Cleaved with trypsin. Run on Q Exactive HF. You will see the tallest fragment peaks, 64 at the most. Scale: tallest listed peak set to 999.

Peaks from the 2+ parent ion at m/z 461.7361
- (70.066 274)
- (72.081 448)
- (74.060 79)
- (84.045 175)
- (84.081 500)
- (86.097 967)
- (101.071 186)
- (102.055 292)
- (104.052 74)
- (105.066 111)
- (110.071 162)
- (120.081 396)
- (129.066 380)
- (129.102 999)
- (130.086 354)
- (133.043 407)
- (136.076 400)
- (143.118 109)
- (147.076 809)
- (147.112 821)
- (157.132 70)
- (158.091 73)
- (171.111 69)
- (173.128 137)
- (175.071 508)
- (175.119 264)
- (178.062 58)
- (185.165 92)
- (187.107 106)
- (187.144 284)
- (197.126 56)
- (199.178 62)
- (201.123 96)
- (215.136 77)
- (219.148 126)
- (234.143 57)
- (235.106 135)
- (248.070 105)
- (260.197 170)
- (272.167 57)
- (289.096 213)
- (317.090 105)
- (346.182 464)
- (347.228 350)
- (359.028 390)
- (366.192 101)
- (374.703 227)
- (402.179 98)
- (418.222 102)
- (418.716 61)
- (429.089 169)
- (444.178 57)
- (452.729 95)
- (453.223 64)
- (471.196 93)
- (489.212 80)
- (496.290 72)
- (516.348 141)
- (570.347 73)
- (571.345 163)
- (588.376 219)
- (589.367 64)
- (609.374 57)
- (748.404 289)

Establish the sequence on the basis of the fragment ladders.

Precursor (2+) at m/z 461.7361: neutral mass 921.458 Da.

y series, reading in from the C-terminus, initial value water plus a proton (19.018):
y1 147.112: +128.094 = K
y2 260.197: +113.085 = L/I
y3 347.228: +87.031 = S
y5 588.376: +241.148 = tentatively L/I + Q, order unknown
y6 748.404: +160.028 = C(+57.02)
Going from the last y ion to the whole peptide (MH+): 174.06 = perhaps S + S

These singly charged ions give only part of the sequence: (174.06 Da)C[Carbamidomethyl](241.148 Da)SLK. Any L could be I.

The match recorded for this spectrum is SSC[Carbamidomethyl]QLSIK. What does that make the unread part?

The gap of 174.06 is SS, calculated 174.064.
The gap of 241.148 is QL, calculated 241.143.
Total: 921.459 Da calculated, 921.458 Da from the precursor.

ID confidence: 99%
What each peak is: 84.045 [immonium Q-NH3] | 84.081 [immonium K-NH3] | 86.097 [immonium L/I] | 101.071 [immonium Q] | 129.102 [y1-H2O] | 130.086 [y1-NH3] | 133.043 [immonium C(cam)] | 147.076 [a2] | 147.112 [y1] | 175.071 [b2] | 260.197 [y2] | 317.090 [b3-H2O] | 347.228 [y3] | 366.192 [y6-NH3++] | 374.703 [y6++] | 402.179 [internal C[Carbamidomethyl]QL] | 418.222 [y7++] | 452.729 [precursor-H2O++] | 453.223 [precursor-NH3++] | 489.212 [internal SC[Carbamidomethyl]QL] | 571.345 [y5-NH3] | 588.376 [y5] | 748.404 [y6]